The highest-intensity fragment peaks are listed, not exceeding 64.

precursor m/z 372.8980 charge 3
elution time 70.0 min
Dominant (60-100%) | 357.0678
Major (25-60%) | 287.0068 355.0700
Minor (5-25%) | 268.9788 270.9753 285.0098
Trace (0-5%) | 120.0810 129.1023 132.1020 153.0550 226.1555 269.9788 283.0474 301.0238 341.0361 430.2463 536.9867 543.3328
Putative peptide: KPFGLKVSQL (high)
Modifications: none; Elemental formula: C53H89N13O13; Theoretical neutral mass: 1115.6703 Da; Mass error: +1.7 ppm; Bond coverage: 4 of 9; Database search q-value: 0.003; Protein: Fatty acid synthase (FASN, P49327); Measured neutral mass: 1115.672 Da; Residues whose order the peaks leave open: K1-P2, F3-G4, K6-Q9
Fragment matches:
132.1020 → y1
226.1555 → b2
430.2463 → b4
543.3328 → b5
120.0810 → immonium F

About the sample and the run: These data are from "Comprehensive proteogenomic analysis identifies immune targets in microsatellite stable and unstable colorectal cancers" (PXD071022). Source species: Homo sapiens. Proteolytic digestion was not part of the sample preparation. Mass spectrometer: Orbitrap Ascend.